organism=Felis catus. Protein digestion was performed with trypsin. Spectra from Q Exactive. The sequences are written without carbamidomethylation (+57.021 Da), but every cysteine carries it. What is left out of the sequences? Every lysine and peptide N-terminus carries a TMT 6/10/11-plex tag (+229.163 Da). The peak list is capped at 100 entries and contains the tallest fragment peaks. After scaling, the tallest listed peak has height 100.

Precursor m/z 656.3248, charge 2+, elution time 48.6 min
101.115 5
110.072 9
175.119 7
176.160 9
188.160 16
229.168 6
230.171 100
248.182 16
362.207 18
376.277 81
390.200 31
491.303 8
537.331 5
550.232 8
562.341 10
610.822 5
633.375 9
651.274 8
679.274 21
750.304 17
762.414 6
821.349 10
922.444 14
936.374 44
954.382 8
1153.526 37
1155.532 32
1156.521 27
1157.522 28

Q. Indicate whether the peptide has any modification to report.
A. Modifications to report: none.

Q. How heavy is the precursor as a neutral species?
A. M = (m/z − 1.00728) × 2 = 1310.635 Da.

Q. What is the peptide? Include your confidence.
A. CCEAADK (0.99)

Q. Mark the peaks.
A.
376.277 → y1
491.303 → y2
562.341 → y3
633.375 → y4
762.414 → y5
922.444 → y6
390.200 → b1
550.232 → b2
679.274 → b3
750.304 → b4
821.349 → b5
936.374 → b6
362.207 → a1
651.274 → a3
230.171 → intact tag

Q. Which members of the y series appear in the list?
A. y1, y2, y3, y4, y5 and y6.